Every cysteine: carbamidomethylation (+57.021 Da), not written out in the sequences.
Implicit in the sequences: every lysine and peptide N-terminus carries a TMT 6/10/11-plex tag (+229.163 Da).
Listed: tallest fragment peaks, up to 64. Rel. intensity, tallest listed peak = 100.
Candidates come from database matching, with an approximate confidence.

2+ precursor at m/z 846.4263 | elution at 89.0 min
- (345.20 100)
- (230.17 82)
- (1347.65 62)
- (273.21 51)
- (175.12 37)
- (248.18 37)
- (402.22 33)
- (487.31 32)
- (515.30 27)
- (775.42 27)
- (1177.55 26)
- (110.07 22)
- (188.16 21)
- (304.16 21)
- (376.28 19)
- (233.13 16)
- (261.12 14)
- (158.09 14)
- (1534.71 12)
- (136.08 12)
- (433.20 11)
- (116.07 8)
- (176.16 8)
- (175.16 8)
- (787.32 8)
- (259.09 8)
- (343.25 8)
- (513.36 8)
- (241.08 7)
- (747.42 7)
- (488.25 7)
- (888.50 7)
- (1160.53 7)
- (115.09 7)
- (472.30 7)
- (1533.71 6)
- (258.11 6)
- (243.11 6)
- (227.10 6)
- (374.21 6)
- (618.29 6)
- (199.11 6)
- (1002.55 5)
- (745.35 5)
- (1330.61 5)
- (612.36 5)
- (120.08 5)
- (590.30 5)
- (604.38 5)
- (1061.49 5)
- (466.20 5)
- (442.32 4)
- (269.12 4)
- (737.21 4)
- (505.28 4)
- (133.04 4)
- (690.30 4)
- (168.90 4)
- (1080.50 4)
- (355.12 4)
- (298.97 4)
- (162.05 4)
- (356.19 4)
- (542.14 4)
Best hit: N[+0.9840]GIPYLNQEEER (firm, 99%)
Mods: deamidation on N1
Elemental formula: C70[13C]4H115N18[15N]O26
Precursor mass error: +0.9 ppm
Share of listed intensity explained: 66%
Bond coverage: 10 of 11
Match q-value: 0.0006
From protein: Poly(A)-specific ribonuclease PARN (PARN, O95453)
Protein positions: 129-140
Residues the ladder does not order: Q8-E9
Explained peaks:
175.12 y1 +R
304.16 y2 +E
433.20 y3 +E
690.30 y5 +QE
1080.50 y8 +YLN
1177.55 y9 +P
1347.65 y11 +GI
345.20 b1 +N[+0.9840]
402.22 b2 +G
515.30 b3 +I
612.36 b4 +P
775.42 b5 +Y
888.50 b6 +L
1002.55 b7 +N
158.09 y1-17
787.32 y6-17
1160.53 y9-17
487.31 a3
747.42 a5
233.13 PY-28 internal
241.08 EE-18 internal
243.11 NQ internal
258.11 QE internal
259.09 EE internal
261.12 PY internal
356.19 LNQ internal
374.21 IPY internal
488.25 PYLN internal
745.35 PYLNQE internal
136.08 Y immonium
230.17 tag ion

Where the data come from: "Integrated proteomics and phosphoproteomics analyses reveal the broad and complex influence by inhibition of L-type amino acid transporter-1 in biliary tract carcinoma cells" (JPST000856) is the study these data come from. Sample source (organism): Homo sapiens. Sample details: strain: KKU-213; material: biliary tract cancer cells; extract: whole proteome. The protein sample was treated with trypsin for digestion. The mass spectrometer used for acquisition was Q Exactive.